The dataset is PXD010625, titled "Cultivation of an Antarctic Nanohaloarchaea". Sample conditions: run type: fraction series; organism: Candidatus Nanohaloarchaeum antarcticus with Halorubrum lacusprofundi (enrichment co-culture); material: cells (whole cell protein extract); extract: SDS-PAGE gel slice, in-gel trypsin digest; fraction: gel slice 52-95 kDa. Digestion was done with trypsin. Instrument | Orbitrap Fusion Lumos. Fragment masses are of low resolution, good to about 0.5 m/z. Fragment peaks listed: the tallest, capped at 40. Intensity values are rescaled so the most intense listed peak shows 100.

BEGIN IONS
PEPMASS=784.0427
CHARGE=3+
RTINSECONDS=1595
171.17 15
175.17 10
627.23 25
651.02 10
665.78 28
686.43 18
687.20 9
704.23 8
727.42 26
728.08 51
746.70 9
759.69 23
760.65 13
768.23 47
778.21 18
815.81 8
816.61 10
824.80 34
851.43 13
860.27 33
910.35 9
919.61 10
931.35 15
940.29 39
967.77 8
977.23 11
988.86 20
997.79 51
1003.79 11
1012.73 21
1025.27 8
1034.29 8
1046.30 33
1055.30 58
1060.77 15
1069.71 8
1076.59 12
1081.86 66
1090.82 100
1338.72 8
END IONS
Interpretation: AVADDC(cam)ALYAC(cam)ASNRNPGIRR
ID confidence: 99%
Modifications: carbamidomethylation on C6 and carbamidomethylation on C11 | Molecular formula: C95H156N34O32S2 | Mass error: -0.2 ppm | Explained intensity: 54% | Backbone bonds with an ion: 11 of 20 | Neutral mass: 2349.106 Da | Residues the ladder does not order: A1-V2, C11-A12, S13-R20
Assignments: 175.17 (y1), 1069.71 (y9), 651.02 (y11 2+), 686.43 (y12 2+), 768.23 (y13 2+), 824.80 (y14 2+), 860.27 (y15 2+), 940.29 (y16 2+), 627.23 (y16 3+), 997.79 (y17 2+), 1055.30 (y18 2+), 1090.82 (y19 2+), 727.42 (y19 3+), 171.17 (b2), 778.21 (prec-H2O 3+)